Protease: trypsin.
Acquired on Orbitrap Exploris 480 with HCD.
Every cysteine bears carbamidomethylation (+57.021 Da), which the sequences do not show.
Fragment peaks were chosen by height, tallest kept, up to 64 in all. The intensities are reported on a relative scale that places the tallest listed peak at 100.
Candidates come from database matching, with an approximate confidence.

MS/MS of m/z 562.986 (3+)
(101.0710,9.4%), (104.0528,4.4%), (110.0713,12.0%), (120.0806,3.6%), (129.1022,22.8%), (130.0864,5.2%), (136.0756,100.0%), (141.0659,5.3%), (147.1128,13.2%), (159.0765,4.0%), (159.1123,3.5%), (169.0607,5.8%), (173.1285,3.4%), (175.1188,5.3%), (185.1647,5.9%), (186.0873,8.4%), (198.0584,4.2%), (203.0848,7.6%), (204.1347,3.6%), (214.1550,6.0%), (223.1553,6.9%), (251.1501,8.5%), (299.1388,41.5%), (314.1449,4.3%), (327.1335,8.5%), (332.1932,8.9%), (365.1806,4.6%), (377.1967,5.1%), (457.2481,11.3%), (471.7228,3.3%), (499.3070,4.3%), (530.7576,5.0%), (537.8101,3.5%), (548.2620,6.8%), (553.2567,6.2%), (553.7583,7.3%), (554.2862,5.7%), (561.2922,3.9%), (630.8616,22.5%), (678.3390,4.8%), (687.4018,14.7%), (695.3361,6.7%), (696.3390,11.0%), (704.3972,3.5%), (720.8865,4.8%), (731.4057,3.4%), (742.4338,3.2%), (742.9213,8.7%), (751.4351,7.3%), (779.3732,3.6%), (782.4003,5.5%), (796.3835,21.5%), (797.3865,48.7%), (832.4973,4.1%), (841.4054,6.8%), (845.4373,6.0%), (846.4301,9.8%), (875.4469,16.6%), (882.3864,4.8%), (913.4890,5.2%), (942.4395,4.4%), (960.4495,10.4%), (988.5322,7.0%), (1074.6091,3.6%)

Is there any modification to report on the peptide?
None to report.

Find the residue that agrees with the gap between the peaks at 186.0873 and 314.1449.
A gap of 128.0576 fits glutamine (Q), residue mass 128.0586.

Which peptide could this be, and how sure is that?
ANQISVEIKNDLSKK (confidence 99%)

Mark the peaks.
immonium Q at 101.0710, y1-H2O+ at 129.1022, y1-NH3+ at 130.0864, y1+ at 147.1128, b2-NH3+ at 169.0607, b2+ at 186.0873, b3+ at 314.1449, y9++ at 537.8101, y11++ at 630.8616, y12++ at 687.4018, y6+ at 704.3972, y13-H2O++ at 742.4338, y13-NH3++ at 742.9213, y13++ at 751.4351, y7+ at 832.4973, y9+ at 1074.6091

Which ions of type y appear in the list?
y1, y6, y7, y9, y11, y12 and y13.

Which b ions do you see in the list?
b2 and b3.

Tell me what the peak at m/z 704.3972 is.
The annotation at m/z 704.3972 is y6+, which stands for the last 6 residues (NDLSKK), charge 1+.

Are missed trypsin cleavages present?
After K9 and K14; 2 in total.